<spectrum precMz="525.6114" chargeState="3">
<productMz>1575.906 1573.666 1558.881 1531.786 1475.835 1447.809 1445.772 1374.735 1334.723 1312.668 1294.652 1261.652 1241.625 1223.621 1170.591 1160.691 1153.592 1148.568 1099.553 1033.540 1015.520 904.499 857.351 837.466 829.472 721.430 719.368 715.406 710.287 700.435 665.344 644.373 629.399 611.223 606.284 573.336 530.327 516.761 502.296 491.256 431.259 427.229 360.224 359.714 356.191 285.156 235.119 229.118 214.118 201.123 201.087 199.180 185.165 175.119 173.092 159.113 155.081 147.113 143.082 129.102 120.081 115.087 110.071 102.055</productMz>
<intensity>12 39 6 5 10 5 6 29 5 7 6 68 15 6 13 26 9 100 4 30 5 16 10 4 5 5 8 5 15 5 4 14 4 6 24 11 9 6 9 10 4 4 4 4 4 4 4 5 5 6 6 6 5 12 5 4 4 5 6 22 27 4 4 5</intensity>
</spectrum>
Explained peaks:
175.119,y1 +R
904.499,y7
1033.540,y8 +E
1148.568,y9 +D
1261.652,y10 +L
1374.735,y11 +L
1445.772,y12 +A
201.087,b2 +EA
102.055,a1
173.092,a2
201.123,internal LD-CO
229.118,internal LD
120.081,Imm-F
Candidate peptides: {"EALLDESRPLFER": 0.99}
Error: +1.5 ppm
Bond coverage: 7 of 12
Species: Homo sapiens
Residues whose order the peaks leave open: S7-E12

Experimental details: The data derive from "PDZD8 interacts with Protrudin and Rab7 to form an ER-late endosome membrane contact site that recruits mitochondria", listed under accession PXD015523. Organism of origin: Homo sapiens. Experimental condition: strain: HCT116; material: cells; treatment: DSP crosslinking; extract: immunoprecipitation, on-bead tryptic digest. Proteins were digested with trypsin. Recorded on Q Exactive Plus. Charge deconvolution was applied to those fragments whose charge was readable.